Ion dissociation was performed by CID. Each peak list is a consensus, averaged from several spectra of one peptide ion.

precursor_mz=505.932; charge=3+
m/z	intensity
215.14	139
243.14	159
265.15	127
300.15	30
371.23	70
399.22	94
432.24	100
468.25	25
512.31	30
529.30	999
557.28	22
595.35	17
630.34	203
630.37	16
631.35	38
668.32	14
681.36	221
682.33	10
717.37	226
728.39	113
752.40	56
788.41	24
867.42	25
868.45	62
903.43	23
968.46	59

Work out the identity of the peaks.
432.24,y3 +WAR
529.30,y4 +P
265.15,y4(2+)
630.34,y5 +T
717.37,y6 +S
788.41,y7 +A
903.43,y8 +D
243.14,b2 +LE
300.15,b3 +G
399.22,b4 +V
512.31,b5 +L
728.39,b7 +TD
595.35,b6-18
868.45,b9-18
215.14,a2
371.23,a4
631.35,y5 iso1

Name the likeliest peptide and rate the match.
LEGVLTDASTPWAR
Probability correct: 99%

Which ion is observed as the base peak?
The ion y4 accounts for m/z 529.30: the last 4 residues (PWAR), charge 1+.

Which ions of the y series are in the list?
y3, y4, y5, y6, y7 and y8.

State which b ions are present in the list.
b2, b3, b4, b5 and b7.